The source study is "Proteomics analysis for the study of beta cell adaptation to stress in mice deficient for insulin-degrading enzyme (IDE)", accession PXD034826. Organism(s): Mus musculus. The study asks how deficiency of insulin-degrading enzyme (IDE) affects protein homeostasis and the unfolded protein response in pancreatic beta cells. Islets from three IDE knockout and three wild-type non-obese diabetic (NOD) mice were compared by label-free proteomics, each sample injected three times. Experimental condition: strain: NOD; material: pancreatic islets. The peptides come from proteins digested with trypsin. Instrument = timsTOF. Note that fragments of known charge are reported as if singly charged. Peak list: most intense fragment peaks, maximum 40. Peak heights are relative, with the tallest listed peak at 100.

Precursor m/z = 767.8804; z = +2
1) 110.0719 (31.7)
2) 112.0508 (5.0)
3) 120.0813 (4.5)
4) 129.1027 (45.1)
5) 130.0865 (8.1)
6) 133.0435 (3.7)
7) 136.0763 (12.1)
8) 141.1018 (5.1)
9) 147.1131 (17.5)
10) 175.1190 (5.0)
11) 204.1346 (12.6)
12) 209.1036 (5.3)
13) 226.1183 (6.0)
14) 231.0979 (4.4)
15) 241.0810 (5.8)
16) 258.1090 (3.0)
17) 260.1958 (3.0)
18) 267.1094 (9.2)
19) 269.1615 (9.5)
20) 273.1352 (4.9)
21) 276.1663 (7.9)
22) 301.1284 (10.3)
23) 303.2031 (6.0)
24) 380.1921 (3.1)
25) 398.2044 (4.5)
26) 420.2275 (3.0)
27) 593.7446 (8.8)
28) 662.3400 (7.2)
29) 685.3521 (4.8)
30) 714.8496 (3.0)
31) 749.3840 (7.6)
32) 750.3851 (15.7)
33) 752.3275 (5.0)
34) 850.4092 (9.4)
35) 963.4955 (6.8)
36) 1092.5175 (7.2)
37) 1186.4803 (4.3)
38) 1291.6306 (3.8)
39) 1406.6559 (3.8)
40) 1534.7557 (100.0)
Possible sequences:
1. KDAQELSQNTC[+57.0215]IK (99%)
Modified residues: carbamidomethylation on C11
Calculated mass: 1533.7457 Da
Bond coverage: 7 of 12
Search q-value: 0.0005
Protein match: Nucleolar RNA helicase 2 (Ddx21, Q9JIK5)
Order not fixed by the main ion series: A3-E5, S7-T10
Labelled peaks: {"129.10": "y1-H2O", "130.09": "y1-NH3", "133.04": "imm(C(cam))", "147.11": "y1", "226.12": "b2-H2O", "260.20": "y2", "420.23": "y3", "685.35": "b6", "850.41": "y7", "963.50": "y8", "1291.63": "y11", "1406.66": "y12", "1534.76": "p"}